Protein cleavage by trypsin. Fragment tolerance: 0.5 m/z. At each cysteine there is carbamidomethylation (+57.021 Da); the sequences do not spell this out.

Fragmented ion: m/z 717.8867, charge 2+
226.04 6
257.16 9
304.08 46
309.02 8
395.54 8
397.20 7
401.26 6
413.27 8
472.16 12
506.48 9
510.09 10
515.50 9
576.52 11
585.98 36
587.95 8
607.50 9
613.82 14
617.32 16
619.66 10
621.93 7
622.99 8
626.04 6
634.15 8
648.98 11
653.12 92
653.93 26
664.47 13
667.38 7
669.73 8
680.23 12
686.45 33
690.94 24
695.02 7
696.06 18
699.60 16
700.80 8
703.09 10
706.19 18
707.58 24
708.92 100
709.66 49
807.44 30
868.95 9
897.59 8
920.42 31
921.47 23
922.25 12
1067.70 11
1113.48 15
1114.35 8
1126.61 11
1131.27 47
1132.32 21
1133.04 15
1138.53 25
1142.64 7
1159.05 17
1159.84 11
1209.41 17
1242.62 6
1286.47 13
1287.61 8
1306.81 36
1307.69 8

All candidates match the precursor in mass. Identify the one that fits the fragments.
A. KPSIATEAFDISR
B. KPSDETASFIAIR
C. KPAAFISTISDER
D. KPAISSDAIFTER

C, that is, KPAAFISTISDER. Matched b and y ions stand at 4 for A, 7 for B, 13 for C and 9 for D.

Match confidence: 0.99
Fragment matches: [(708.92, "precursor-H2O++"), (709.66, "precursor-NH3++"), (1131.27, "b11"), (304.08, "y2"), (1306.81, "y12"), (920.42, "y8"), (807.44, "y7"), (1138.53, "y10"), (921.47, "y8 isotope"), (1132.32, "b11 isotope"), (1209.41, "y11"), (1113.48, "b11-H2O"), (1067.70, "y9"), (515.50, "b5"), (1114.35, "b11-H2O isotope"), (1307.69, "y12 isotope"), (226.04, "b2"), (401.26, "y3-H2O"), (1242.62, "b12-H2O")]